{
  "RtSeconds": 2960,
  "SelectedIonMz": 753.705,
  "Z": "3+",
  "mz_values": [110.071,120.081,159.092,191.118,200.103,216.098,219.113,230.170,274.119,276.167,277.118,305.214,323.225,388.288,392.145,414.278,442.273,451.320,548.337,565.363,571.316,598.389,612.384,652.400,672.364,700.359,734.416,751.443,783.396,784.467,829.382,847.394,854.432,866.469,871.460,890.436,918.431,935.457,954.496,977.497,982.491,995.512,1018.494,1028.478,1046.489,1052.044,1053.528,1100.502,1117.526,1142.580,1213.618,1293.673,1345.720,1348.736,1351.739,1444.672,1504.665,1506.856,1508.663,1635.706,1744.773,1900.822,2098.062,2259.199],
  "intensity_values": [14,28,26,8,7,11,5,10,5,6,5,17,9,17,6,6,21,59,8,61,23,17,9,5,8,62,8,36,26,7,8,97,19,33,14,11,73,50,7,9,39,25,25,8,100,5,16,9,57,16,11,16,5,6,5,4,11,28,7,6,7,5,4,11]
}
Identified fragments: 451.320 is y1 +K[TMTpro], 565.363 is y2 +N, 751.443 is y3 +W, 866.469 is y4 +D, 995.512 is y5 +E, 1142.580 is y6 +F, 1213.618 is y7 +A, 442.273 is b1 +[TMTpro]-H, 571.316 is b2 +E, 700.359 is b3 +E, 847.394 is b4 +M[Oxidation], 918.431 is b5 +A, 1046.489 is b6 +Q, 1117.526 is b7 +A, 1508.663 is b10 +FED, 548.337 is y2-NH3, 734.416 is y3-NH3, 977.497 is y5-H2O, 783.396 is b4-CH4SO, 829.382 is b4-H2O, 854.432 is b5-CH4SO, 982.491 is b6-CH4SO, 1028.478 is b6-H2O, 1053.528 is b7-CH4SO, 1100.502 is b7-NH3, 1444.672 is b10-CH4SO, 414.278 is a1, 672.364 is a3, 890.436 is a5, 1018.494 is a6, 191.118 is AF-CO internal, 200.103 is AQ internal, 219.113 is AF internal, 277.118 is FE internal, 392.145 is FED internal, 110.071 is immonium H, 120.081 is immonium F, 159.092 is immonium W, 305.214 is whole tag
Peptide candidates:
#1 [TMTpro]-HEEM[Oxidation]AQAFEDWNK[TMTpro] (99%)
PTMs: a TMTpro tag on the N-terminus, oxidation on M4 and a TMTpro tag on K13
Calculated monoisotopic mass: 2258.0923 Da
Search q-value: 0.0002
Measured neutral mass: 2258.093 Da
Order taken from the database: none

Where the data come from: The sample was prepared from Rattus norvegicus. The proteins had been digested by trypsin. MS/MS acquired on Q Exactive HF.